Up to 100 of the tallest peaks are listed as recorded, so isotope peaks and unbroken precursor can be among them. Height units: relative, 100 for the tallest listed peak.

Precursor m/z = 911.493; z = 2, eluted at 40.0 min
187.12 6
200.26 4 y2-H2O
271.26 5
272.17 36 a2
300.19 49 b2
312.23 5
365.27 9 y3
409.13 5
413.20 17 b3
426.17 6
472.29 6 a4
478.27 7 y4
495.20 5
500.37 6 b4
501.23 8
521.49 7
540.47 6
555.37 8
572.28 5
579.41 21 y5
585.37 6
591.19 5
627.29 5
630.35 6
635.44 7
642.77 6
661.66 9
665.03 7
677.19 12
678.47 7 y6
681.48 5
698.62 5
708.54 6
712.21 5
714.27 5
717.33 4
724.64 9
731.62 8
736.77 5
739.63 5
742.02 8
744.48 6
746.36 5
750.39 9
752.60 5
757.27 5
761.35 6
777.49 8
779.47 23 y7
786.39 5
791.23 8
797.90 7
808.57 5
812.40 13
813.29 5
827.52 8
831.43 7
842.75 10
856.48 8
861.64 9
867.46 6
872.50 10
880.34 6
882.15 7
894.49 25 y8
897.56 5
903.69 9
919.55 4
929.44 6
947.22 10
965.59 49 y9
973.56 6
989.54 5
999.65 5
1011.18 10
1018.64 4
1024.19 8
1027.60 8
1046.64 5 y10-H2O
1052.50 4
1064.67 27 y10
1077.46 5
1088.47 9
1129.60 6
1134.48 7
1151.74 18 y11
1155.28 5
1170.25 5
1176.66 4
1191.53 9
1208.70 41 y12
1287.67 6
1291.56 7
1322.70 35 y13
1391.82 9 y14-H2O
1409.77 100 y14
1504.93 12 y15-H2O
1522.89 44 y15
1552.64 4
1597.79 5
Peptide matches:
- LWISNGSVADTVTLFAK [0.99]
Modified residues: none
Theoretical neutral mass: 1820.9672 Da
Backbone bonds with an ion: 13 of 16
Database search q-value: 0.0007
Order not fixed by the main ion series: L1-W2, F15-K17

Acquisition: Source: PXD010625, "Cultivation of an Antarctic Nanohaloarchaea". Sample details: run type: fraction series; organism: Candidatus Nanohaloarchaeum antarcticus with Halorubrum lacusprofundi (enrichment co-culture); material: cells (whole cell protein extract); extract: SDS-PAGE gel slice, in-gel trypsin digest; fraction: gel slice below 52 kDa. Enzyme used for proteolysis: trypsin. MS/MS acquired on Orbitrap Fusion Lumos. MS2 resolution: low (0.5 m/z tolerance).